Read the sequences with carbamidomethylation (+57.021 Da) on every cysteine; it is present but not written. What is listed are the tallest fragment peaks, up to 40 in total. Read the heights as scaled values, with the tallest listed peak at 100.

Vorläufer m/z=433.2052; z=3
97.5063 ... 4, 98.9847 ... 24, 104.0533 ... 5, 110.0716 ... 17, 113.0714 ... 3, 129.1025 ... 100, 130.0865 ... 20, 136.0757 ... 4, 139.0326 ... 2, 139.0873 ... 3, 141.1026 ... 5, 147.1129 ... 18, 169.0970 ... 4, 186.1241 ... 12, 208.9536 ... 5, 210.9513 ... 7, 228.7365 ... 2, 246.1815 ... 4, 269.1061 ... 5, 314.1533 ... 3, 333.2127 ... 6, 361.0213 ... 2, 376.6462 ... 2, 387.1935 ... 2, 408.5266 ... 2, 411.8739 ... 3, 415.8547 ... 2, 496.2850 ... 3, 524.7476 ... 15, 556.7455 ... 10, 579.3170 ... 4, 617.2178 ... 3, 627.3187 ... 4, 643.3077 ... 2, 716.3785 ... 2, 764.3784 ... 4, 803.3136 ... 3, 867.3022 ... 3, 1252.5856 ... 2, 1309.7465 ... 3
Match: GKGGSM[+15.9949]HMYSVK (0.98)
Modified residues: oxidation on M6
Chemical formula: C54H88N16O17S2
Error: -1.3 ppm
Cleavages seen: 7 of 11
Measured neutral mass: 1296.594 Da
Order taken from the database: G1-K2, G3-S5, M8-Y9
Assignments: 147.1129 = y1 +K, 246.1815 = y2 +V, 333.2127 = y3 +S, 627.3187 = y5 +MY, 764.3784 = y6 +H, 556.7455 = y10 2+, 186.1241 = b2 +GK, 387.1935 = b5 +GGS, 129.1025 = y1-H2O, 130.0865 = y1-NH3, 524.7476 = y10-CH4SO 2+, 169.0970 = b2-NH3, 113.0714 = b3-H2O 2+, 411.8739 = precursor-CH4SO 3+, 104.0533 = imm(M), 110.0716 = imm(H), 136.0757 = imm(Y)

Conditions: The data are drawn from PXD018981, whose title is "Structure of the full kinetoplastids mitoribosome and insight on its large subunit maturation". The study covers Leishmania tarentolae and Trypanosoma cruzi cruzi. Proteins were subjected to digestion with trypsin. Measured on Q Exactive.